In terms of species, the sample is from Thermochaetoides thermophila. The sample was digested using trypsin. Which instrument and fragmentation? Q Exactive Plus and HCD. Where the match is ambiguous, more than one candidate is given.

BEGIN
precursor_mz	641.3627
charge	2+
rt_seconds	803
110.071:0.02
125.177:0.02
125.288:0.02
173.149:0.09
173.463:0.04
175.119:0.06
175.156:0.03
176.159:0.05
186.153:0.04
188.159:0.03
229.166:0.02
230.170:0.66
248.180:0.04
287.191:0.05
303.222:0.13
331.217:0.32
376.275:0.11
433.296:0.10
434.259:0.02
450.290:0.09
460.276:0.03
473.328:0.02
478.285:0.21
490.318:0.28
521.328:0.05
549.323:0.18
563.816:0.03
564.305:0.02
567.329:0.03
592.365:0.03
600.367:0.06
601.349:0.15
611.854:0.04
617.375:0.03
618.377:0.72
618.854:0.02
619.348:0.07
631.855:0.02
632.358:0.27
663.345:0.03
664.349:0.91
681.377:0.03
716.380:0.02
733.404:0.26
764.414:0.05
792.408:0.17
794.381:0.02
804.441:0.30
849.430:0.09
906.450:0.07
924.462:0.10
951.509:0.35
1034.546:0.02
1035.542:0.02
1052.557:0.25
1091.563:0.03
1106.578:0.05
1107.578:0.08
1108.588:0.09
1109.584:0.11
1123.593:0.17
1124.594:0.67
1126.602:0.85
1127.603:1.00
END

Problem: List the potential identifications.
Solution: (+229.16)-TFADQGGK(+229.16)
Match probability: 0.99

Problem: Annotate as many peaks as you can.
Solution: 230.170 -> tag ion, 303.222 -> a1, 331.217 -> b1, 376.275 -> y1, 433.296 -> y2, 450.290 -> a2, 460.276 -> b2-H2O, 478.285 -> b2, 490.318 -> y3, 521.328 -> a3, 549.323 -> b3, 600.367 -> y4-H2O, 601.349 -> y4-NH3, 618.377 -> y4, 632.358 -> precursor-H2O^2, 664.349 -> b4, 716.380 -> y5-NH3, 733.404 -> y5, 764.414 -> a5, 792.408 -> b5, 804.441 -> y6, 849.430 -> b6, 906.450 -> b7, 951.509 -> y7

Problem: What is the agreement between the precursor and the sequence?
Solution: Referenced to the computed m/z of 641.3638, the error is -1.7 ppm.

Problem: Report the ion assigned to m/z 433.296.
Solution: Ion: y2. m/z: 433.296. Corresponds to the last 2 residues (GK), charge 1+.

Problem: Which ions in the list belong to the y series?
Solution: y1, y2, y3, y4, y5, y6 and y7.